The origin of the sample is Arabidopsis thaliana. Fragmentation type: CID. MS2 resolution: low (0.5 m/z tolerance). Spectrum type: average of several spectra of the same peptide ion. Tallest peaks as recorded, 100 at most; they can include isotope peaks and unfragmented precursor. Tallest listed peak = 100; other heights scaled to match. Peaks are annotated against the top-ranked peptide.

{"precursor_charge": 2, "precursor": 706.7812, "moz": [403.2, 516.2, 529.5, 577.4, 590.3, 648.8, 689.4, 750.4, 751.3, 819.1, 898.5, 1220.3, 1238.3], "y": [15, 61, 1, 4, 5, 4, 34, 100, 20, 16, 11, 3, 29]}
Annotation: 750.4 (y6) | 516.2 (b4) | 1238.3 (b10) | 751.3 (y6 iso1) | 819.1 (b7-H3PO4) | 403.2 (b3) | 1220.3 (b10-H2O)
Assignment: (+42.01)-MNDLFS(+79.97)SSFSR, probability 30%; (+42.01)-MNDLFSSS(+79.97)FSR, probability 25%; (+42.01)-MNDLFSSSFS(+79.97)R, probability 20%; (+42.01)-MNDLFSS(+79.97)SFSR, probability 20%
Protein match: Syntaxin-121 (SYP121, Q9ZSD4); Protein's organism: Arabidopsis thaliana